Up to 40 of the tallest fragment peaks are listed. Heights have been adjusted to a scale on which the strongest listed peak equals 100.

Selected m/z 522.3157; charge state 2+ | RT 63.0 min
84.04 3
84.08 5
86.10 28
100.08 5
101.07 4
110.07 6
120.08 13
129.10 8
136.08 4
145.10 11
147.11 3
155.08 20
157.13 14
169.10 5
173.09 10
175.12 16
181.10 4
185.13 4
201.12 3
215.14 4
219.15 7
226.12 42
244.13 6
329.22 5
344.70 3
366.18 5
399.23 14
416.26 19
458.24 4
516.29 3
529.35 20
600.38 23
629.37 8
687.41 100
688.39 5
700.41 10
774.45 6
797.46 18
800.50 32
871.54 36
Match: ATAISALGALR (prob. 99%)
Calculated mass: 1042.6135 Da
Precursor mass error: +3.2 ppm
Matched intensity: 74%
Cleavages seen: 7 of 10
Source protein: E3 ubiquitin-protein ligase listerin (TGME49_264860, S8EWF0)
Protein positions: 1169-1179
Measured neutral mass: 1042.617 Da
Assigned peaks:
- immonium L/I, 86.10
- a2, 145.10
- b2-H2O, 155.08
- int AI-CO, 157.13
- b2, 173.09
- y1, 175.12
- int AI, 185.13
- int IS, 201.12
- b3-H2O, 226.12
- b3, 244.13
- y4-NH3, 399.23
- y4, 416.26
- y5, 529.35
- y6, 600.38
- y7, 687.41
- y8, 800.50
- y9, 871.54

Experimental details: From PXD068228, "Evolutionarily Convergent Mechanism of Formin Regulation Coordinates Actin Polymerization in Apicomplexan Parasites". The biological material was derived from Toxoplasma gondii ME49. Sample details: strain: ME49; extract: in-gel tryptic digest. Proteins were proteolysed with trypsin. Instrument used: Orbitrap Eclipse.